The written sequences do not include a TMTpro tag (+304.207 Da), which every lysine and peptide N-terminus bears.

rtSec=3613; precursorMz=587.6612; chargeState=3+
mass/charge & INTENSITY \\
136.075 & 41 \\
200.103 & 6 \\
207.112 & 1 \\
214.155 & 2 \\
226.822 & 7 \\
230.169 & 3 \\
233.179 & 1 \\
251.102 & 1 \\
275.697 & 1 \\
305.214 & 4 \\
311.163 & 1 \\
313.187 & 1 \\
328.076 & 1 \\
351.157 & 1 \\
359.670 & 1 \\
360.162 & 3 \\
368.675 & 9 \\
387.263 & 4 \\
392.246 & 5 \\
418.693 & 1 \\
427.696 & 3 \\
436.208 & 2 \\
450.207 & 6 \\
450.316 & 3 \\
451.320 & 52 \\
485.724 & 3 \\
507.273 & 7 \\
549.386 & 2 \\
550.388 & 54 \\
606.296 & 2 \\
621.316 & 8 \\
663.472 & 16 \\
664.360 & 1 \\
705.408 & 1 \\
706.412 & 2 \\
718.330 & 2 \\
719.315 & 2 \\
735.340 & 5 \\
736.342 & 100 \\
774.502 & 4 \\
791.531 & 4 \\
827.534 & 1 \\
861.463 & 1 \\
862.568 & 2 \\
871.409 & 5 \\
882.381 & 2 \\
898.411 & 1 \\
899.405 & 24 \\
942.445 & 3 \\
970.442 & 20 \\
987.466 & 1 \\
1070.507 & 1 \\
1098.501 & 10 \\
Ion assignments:
y1 +K	451.320
y2 +V	550.388
y2 2+	275.697
y3 +L	663.472
y4 +Q	791.531
y5 +A	862.568
b1 +S	392.246
b2 +D	507.273
b3 +N	621.316
b4 +D	736.342
b5 +Y	899.405
b6 +A	970.442
b7 +Q	1098.501
y4-NH3	774.502
b4-H2O	718.330
b4-NH3	719.315
b5-NH3	882.381
a5	871.409
a6	942.445
a7	1070.507
int(AQ)	200.103
int(AQL)	313.187
imm Y	136.075
cleaved tag	305.214
Ranked matches: {"SDNDYAQLVK": "very high"}
Formula: C65[13C]14H127N15[15N]4O25
Theoretical neutral mass: 1759.9602 Da
Error: +0.9 ppm
Matched intensity: 84%
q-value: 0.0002
Stretches of unproven order: none

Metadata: Digested with trypsin. Tandem mass spectra were obtained on Orbitrap Fusion Lumos.